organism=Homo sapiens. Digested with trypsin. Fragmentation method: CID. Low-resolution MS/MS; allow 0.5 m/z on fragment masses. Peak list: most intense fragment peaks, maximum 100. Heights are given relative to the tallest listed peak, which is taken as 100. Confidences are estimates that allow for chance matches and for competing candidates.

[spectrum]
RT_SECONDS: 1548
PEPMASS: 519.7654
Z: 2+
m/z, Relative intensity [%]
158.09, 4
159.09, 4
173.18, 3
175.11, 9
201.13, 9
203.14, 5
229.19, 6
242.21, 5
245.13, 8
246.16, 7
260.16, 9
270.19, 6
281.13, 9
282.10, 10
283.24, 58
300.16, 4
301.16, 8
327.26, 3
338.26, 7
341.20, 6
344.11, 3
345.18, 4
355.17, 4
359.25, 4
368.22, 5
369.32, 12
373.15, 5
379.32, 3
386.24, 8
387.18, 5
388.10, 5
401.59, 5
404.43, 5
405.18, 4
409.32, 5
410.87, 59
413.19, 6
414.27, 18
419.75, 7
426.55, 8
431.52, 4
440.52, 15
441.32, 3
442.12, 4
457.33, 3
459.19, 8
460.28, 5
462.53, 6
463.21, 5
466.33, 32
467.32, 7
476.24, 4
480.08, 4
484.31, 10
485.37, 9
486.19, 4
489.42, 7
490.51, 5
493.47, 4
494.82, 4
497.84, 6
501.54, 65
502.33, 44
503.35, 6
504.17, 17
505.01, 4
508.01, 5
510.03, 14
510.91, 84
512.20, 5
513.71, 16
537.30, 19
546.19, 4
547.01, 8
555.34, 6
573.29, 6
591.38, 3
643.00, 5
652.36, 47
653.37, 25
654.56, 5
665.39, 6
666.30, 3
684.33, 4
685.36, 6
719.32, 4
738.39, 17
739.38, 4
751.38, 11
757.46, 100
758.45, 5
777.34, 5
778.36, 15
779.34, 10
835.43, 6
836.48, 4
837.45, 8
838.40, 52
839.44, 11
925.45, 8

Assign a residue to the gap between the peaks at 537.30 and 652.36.
A difference of 115.06 is observed; it matches aspartate (D), residue mass 115.03.

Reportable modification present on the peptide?
None.

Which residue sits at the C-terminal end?
Residue: arginine (R).

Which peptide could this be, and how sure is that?
LSSVDAGAYR
Posterior probability: 99%
Lower-ranked matches: -

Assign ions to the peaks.
158.09 (y1-NH3) | 173.18 (a2) | 175.11 (y1) | 201.13 (b2) | 260.16 (a3) | 270.19 (b3-H2O) | 338.26 (y2) | 359.25 (a4) | 369.32 (b4-H2O) | 409.32 (y3) | 410.87 (y8-H2O++) | 466.33 (y4) | 467.32 (y4 iso1) | 484.31 (b5-H2O) | 510.91 (parent-H2O++) | 537.30 (y5) | 555.34 (b6-H2O) | 573.29 (b6) | 652.36 (y6) | 653.37 (y6 iso1) | 751.38 (y7) | 838.40 (y8) | 839.44 (y8 iso1) | 925.45 (y9)

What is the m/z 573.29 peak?
The peak at m/z 573.29 is b6: the first 6 residues (LSSVDA), charge 1+.

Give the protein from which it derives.
Matrix-remodeling-associated protein 5 (MXRA5, Q9NR99), residues 2606 to 2615.